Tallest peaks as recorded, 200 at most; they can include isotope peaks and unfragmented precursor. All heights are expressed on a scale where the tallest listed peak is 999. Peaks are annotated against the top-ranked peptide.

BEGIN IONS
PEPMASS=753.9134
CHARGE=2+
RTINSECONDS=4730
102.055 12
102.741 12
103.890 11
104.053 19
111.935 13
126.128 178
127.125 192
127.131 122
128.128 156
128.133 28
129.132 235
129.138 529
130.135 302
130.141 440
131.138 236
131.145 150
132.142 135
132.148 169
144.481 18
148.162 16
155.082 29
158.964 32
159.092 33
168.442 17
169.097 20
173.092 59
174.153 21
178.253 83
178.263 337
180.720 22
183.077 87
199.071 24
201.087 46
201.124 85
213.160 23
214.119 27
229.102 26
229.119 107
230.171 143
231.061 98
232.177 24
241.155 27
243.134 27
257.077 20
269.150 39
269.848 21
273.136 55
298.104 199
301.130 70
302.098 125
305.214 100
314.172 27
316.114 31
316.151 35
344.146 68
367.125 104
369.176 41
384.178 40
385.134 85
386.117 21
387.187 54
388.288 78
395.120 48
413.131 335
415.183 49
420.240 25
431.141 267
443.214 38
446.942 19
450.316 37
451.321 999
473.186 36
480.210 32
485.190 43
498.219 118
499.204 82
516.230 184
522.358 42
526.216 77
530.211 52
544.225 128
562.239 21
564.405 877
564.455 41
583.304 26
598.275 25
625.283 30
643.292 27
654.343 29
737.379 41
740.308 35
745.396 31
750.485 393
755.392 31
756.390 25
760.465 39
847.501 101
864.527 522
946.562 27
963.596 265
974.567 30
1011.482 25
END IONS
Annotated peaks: 451.32 [y(1) +K[TMTpro]] | 564.41 [y(2) +L] | 750.49 [y(3) +W] | 864.53 [y(4) +N] | 963.60 [y(5) +V] | 201.09 [b(2) +EA] | 316.11 [b(3) +D] | 431.14 [b(4) +D] | 544.23 [b(5) +I] | 643.29 [b(6) +V] | 847.50 [y(4)-NH3] | 946.56 [y(5)-NH3] | 183.08 [b(2)-H2O] | 298.10 [b(3)-H2O] | 413.13 [b(4)-H2O] | 526.22 [b(5)-H2O] | 625.28 [b(6)-H2O] | 740.31 [b(7)-NH3] | 102.06 [a(1)] | 173.09 [a(2)] | 516.23 [a(5)] | 745.40 [precursor-NH3^2+] | 201.12 [internal DI-CO] | 213.16 [internal IV] | 214.12 [internal VN] | 229.12 [internal DI] | 231.06 [internal DD] | 273.14 [internal NW-CO] | 301.13 [internal NW] | 302.10 [internal ADD] | 344.15 [internal DDI] | 415.18 [internal ADDI] | 443.21 [internal DDIV] | 159.09 [imm W] | 305.21 [cleaved tag] | 126.13 [tag reporter] | 127.13 [tag reporter] | 127.13 [tag reporter] | 128.13 [tag reporter] | 128.13 [tag reporter] | 129.13 [tag reporter] | 129.14 [tag reporter] | 130.14 [tag reporter] | 130.14 [tag reporter] | 131.14 [tag reporter] | 131.15 [tag reporter] | 132.14 [tag reporter] | 132.15 [tag reporter]
Peptide call: EADDIVNWLK[TMTpro] [confident, 99%]
Mods: a TMTpro tag on K10; Elemental formula: C62[13C]7H108N14[15N]2O21; Calculated mass: 1505.8050 Da; Precursor error: +4.8 ppm; Protein: Protein disulfide-isomerase (P4hb, P09103); Location: 123-132; Taxon: Mus musculus; Order not fixed by the main ion series: E1-A2

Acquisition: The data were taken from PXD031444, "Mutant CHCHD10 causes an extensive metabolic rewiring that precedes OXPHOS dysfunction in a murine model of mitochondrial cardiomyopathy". The material is from Mus musculus. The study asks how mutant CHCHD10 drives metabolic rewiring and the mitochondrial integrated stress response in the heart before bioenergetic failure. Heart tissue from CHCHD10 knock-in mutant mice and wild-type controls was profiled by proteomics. The sample: material: heart. Proteins were proteolysed with trypsin. Acquisition details: instrument Orbitrap Fusion Lumos, fragmentation HCD.